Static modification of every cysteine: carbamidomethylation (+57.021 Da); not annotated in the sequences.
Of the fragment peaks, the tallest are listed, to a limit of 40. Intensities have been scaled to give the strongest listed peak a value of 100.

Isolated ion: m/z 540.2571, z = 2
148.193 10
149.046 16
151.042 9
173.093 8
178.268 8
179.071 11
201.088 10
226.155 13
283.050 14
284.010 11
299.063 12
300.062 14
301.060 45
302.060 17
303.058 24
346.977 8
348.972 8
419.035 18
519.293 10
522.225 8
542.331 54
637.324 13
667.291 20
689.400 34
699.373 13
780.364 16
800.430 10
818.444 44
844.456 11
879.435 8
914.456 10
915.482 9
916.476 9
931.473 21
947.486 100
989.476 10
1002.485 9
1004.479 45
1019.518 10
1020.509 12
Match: EAVPKFEEM - 99%
Modifications: none | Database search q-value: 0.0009 | Source protein: RNA guanine-N7 methyltransferase activating subunit (RAMAC, Q9BTL3) | Protein positions: 6-14 | Species: Homo sapiens | Neutral mass: 1078.500 Da | Stretches of unproven order: E1-A2
Peaks accounted for:
148.193 10 none
149.046 16 none
151.042 9 none
173.093 8 a(2)
178.268 8 none
179.071 11 none
201.088 10 b(2)
226.155 13 PK internal
283.050 14 none
284.010 11 none
299.063 12 none
300.062 14 none
301.060 45 none
302.060 17 none
303.058 24 none
346.977 8 none
348.972 8 none
419.035 18 none
519.293 10 none
522.225 8 none
542.331 54 c(5)
637.324 13 none
667.291 20 z(5)
689.400 34 c(6)
699.373 13 none
780.364 16 y(6)
800.430 10 none
818.444 44 c(7)
844.456 11 none
879.435 8 y(7)
914.456 10 none
915.482 9 none
916.476 9 none
931.473 21 none
947.486 100 c(8)
989.476 10 none
1002.485 9 none
1004.479 45 none
1019.518 10 none
1020.509 12 none

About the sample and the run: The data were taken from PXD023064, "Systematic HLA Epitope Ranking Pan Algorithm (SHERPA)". Sample: Homo sapiens. Keep in mind that nobody digested this sample with a protease before measuring it. Mass spectrometer Orbitrap Fusion Lumos, fragmentation EThcD.